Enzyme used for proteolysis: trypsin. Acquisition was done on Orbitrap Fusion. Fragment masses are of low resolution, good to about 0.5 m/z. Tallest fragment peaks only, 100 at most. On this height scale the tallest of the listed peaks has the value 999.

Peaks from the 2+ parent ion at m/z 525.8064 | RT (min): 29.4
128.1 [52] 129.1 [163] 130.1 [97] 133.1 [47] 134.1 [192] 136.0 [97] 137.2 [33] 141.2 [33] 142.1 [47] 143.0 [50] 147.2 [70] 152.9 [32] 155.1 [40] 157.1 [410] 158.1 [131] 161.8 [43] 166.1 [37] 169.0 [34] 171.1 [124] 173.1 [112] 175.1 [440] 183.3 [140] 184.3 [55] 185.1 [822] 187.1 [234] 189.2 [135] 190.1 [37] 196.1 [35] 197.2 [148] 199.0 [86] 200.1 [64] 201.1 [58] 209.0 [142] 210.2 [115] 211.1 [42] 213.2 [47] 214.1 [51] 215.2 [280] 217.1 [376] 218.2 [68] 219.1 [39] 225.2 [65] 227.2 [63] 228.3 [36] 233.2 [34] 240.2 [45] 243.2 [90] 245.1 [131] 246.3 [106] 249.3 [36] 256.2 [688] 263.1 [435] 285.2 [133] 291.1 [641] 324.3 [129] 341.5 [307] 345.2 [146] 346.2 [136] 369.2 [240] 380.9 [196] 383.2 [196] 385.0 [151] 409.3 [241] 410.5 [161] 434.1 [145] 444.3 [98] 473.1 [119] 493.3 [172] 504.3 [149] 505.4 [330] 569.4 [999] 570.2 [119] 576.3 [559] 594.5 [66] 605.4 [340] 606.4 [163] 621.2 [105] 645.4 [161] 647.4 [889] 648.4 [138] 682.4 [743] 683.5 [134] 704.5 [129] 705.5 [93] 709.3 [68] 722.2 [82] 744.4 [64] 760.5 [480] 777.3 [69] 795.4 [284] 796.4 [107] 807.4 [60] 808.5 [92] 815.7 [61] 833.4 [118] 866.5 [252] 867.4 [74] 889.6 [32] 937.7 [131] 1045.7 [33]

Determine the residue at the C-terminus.
Arginine [R].

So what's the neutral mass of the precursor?
A neutral mass of 1049.598 Da follows from (m/z − 1.00728) × 2.

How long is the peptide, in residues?
Length: 10 residues.

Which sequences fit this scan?
LAALIGEHAR - 0.99

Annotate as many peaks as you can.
[(157.1, "a2 or y1-H2O"), (175.1, "y1"), (185.1, "b2"), (256.2, "b3"), (285.2, "y5++"), (369.2, "b4"), (383.2, "y3"), (569.4, "y5"), (570.2, "y5 13C"), (682.4, "y6"), (683.5, "y6 13C"), (795.4, "y7"), (796.4, "y7 13C"), (866.5, "y8"), (867.4, "y8 13C")]